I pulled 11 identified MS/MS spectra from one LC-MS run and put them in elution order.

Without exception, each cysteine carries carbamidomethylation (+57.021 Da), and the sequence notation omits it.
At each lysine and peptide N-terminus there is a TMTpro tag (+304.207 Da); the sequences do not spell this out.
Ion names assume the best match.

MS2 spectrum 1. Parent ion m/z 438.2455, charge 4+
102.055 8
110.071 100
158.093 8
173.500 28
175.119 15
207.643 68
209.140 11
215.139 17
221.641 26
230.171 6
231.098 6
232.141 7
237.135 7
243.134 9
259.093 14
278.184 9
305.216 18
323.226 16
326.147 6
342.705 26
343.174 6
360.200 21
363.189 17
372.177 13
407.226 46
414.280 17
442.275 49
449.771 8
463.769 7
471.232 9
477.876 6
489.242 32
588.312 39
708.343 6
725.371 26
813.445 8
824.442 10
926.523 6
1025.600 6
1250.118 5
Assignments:
y1	175.119
y2	232.141
y3	360.200
y4	489.242
y5	588.312
y6	725.371
y6²⁺	363.189
y7	824.442
b1	442.275
b1²⁺	221.641
b2²⁺	278.184
b3²⁺	342.705
b4	813.445
b4²⁺	407.226
b5	926.523
b5²⁺	463.769
b6	1025.600
y1-NH3	158.093
y3-NH3	343.174
y4-H2O	471.232
y6-NH3	708.343
a1	414.280
int. VH-CO	209.140
int. LE-CO	215.139
int. EE-CO	231.098
int. VH	237.135
int. LE	243.134
int. EE	259.093
int. LEE	372.177
imm. E	102.055
imm. H	110.071
cleaved tag	305.216
Interpretation: HLEEIVHVEQGR
Posterior probability: 0.99
Next best: none close
PTMs: only the fixed ones
Organism: Mus musculus

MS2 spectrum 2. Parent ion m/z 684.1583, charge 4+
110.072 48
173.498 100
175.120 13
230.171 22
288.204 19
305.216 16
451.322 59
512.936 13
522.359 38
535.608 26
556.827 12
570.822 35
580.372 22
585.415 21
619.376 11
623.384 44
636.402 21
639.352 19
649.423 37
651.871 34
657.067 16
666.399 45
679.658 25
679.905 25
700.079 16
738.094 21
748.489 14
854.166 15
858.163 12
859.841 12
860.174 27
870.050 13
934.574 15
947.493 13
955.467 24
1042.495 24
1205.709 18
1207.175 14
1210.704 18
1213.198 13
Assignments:
y1	451.322
y2	522.359
y3	636.402
b2²⁺	585.415
b7²⁺	870.050
b7³⁺	580.372
b8²⁺	934.574
b8³⁺	623.384
b9³⁺	666.399
b10³⁺	700.079
b11³⁺	738.094
y3-NH3	619.376
prec-H2O⁴⁺	679.658
prec-NH3⁴⁺	679.905
cleaved tag	305.216
Interpretation: KKPTELEEETNAK
Posterior probability: 0.99
Next best: none close
PTMs: only the fixed ones
Organism: Mus musculus

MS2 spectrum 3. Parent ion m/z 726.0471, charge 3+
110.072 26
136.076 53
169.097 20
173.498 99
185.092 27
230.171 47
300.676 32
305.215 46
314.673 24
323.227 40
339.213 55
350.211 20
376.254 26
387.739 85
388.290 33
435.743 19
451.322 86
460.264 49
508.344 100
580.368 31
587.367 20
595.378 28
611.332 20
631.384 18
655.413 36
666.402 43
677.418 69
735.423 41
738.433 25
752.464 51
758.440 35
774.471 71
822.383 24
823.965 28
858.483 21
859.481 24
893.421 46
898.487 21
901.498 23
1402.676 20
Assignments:
y1	451.322
y6²⁺	460.264
b1	376.254
b5	822.383
b6	893.421
cleaved tag	305.215
Interpretation: ADTDDAPVPAPAGDQK
Posterior probability: 0.90
Next best: none close
PTMs: only the fixed ones
Organism: Mus musculus

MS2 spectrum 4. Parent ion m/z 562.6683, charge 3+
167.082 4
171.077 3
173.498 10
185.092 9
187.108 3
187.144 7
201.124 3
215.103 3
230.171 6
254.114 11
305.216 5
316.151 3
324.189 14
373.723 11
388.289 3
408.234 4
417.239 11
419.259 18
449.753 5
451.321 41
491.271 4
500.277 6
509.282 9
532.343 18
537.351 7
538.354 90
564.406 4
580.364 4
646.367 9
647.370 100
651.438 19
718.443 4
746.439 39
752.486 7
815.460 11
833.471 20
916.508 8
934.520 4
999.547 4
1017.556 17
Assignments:
y1	451.321
y2	538.354
y3	651.438
y4	752.486
b1	419.259
b2	532.343
b3	647.370
b4	746.439
b5	833.471
b6	934.520
b5-H2O	815.460
b6-H2O	916.508
b7-H2O	1017.556
a4	718.443
int. VS	187.108
int. IS	201.124
int. DV	215.103
cleaved tag	305.216
Interpretation: NIDVSTTISK
Posterior probability: 0.99
Next best: none close
PTMs: only the fixed ones
Organism: Mus musculus

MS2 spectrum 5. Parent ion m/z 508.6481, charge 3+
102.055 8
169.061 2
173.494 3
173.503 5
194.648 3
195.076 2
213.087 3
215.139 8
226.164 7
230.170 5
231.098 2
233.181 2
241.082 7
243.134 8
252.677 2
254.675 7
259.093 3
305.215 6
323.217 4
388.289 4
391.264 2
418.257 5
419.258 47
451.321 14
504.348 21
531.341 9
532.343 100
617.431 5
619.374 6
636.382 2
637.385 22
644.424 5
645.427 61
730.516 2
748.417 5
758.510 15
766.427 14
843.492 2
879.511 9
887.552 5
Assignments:
y1	451.321
y1²⁺	226.164
y2²⁺	254.675
y3	637.385
y4	766.427
y5	879.511
b1	419.258
b2	532.343
b3	645.427
b4	758.510
b5	887.552
y3-H2O	619.374
y4-H2O	748.417
a1	391.264
a2	504.348
a3	617.431
a4	730.516
int. LE-CO	215.139
int. EE-CO	231.098
int. EE-H2O	241.082
int. LE	243.134
int. EE	259.093
imm. E	102.055
cleaved tag	305.215
Interpretation: NIILEEGK
Posterior probability: 0.99
Next best: none close
PTMs: only the fixed ones
Organism: Mus musculus

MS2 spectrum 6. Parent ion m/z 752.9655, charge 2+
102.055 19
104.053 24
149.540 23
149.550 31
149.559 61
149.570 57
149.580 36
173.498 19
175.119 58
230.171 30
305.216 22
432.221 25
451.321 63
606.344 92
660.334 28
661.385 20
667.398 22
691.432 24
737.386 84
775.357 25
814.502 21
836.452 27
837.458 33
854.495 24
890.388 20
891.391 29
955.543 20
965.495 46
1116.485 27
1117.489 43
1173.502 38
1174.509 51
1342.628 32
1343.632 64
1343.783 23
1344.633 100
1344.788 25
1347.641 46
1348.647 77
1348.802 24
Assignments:
y1	451.321
y4	814.502
b4	691.432
b5	854.495
b6	955.543
cleaved tag	305.216
Interpretation: SVSLYTVK
Posterior probability: 0.90
Next best: none close
PTMs: only the fixed ones
Organism: Mus musculus

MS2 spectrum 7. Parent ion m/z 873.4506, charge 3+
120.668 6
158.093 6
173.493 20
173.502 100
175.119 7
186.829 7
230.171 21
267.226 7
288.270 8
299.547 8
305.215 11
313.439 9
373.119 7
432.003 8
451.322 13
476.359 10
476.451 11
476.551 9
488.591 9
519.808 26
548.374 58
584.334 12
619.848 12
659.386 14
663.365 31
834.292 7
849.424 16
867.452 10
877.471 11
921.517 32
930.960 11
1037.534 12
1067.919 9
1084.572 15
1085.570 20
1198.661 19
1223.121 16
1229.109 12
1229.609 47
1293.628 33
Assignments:
y1	175.119
y6	659.386
y8	921.517
y11	1293.628
b4²⁺	519.808
b5²⁺	584.334
b6²⁺	619.848
b7²⁺	663.365
b10²⁺	849.424
b11²⁺	930.960
y1-NH3	158.093
prec-H2O³⁺	867.452
int. PCD	373.119
cleaved tag	305.215
Interpretation: GKEDEASPCDYVLQVSGR
Posterior probability: 0.90
Next best: none close
PTMs: only the fixed ones
Organism: Mus musculus

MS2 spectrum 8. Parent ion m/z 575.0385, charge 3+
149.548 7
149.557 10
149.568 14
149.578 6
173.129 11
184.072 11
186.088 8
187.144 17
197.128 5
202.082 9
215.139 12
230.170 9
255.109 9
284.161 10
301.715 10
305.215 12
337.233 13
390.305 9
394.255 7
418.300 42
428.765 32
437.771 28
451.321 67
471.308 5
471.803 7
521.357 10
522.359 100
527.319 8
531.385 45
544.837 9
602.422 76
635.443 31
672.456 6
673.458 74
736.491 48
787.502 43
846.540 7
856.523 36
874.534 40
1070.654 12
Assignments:
y1	451.321
y2	522.359
y3	635.443
y4	736.491
b1	418.300
b2	531.385
b3	602.422
b4	673.458
b5	787.502
b6	874.534
b6-H2O	856.523
b8-H2O	1070.654
a1	390.305
a6	846.540
int. NS-H2O	184.072
int. AN	186.088
int. IT-CO	187.144
int. IT-H2O	197.128
int. NS	202.082
int. IT	215.139
cleaved tag	305.215
Interpretation: IIAANSITLAK
Posterior probability: 0.99
Next best: none close
PTMs: only the fixed ones
Organism: Mus musculus

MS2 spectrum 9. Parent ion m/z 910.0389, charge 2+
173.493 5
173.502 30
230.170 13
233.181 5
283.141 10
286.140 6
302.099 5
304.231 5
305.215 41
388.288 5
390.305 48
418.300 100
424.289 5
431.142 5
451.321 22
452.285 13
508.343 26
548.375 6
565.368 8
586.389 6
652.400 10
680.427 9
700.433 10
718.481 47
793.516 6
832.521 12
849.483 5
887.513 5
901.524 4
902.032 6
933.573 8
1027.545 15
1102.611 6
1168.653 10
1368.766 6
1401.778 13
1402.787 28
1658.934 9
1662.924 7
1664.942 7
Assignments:
y1	451.321
y2	508.343
y4	718.481
y5	832.521
y6	933.573
y10	1401.778
b1	418.300
b3	586.389
b4	700.433
b10	1368.766
a1	390.305
prec-NH3²⁺	901.524
int. PAN	283.141
cleaved tag	305.215
prec-NH3²⁺ 13C	902.032
Interpretation: IPANWTNPLGK
Posterior probability: 0.99
Next best: none close
PTMs: only the fixed ones

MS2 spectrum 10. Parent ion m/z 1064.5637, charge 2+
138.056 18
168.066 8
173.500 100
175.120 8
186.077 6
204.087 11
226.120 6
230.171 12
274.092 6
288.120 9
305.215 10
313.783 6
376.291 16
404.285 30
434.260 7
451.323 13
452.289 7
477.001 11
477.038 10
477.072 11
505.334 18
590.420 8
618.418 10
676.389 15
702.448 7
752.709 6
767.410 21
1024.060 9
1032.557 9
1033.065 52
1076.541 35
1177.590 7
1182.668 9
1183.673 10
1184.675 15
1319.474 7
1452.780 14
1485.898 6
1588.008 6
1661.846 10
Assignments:
y1	175.120
y7	767.410
y10	1076.541
y11	1177.590
b1	404.285
b2	505.334
b3	618.418
a1	376.291
a3	590.420
prec-CH4SO²⁺	1032.557
cleaved tag	305.215
Interpretation: VTIM(+15.99)WTPPDSVVSGYR
Posterior probability: 0.90
Next best: none close
PTMs: oxidation on M4
Organism: Mus musculus

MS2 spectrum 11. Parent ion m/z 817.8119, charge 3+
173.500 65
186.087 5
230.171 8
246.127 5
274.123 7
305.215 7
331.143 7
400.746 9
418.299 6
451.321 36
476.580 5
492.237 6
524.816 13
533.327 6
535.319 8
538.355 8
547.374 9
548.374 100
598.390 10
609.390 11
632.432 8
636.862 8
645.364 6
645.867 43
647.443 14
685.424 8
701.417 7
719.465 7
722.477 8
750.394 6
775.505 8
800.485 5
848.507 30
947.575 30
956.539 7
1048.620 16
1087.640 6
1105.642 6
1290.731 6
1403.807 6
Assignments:
y1	451.321
y2	548.374
y3	647.443
y5	775.505
y7²⁺	524.816
b1	418.299
b3	632.432
b4	719.465
b5	848.507
b6	947.575
b7	1048.620
b8	1105.642
b10	1290.731
b11	1403.807
b8-H2O	1087.640
int. GQ	186.087
int. LC-CO	246.127
int. LC	274.123
int. GLC	331.143
cleaved tag	305.215
Interpretation: LTLSEVTGQGLCIGAVPK
Posterior probability: 0.99
Next best: none close
PTMs: only the fixed ones

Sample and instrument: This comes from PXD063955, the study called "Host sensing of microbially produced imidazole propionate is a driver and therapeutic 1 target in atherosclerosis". Sampled organism(s): Mus musculus. Cleaved with trypsin. Instrument: Orbitrap Fusion; fragmentation: HCD.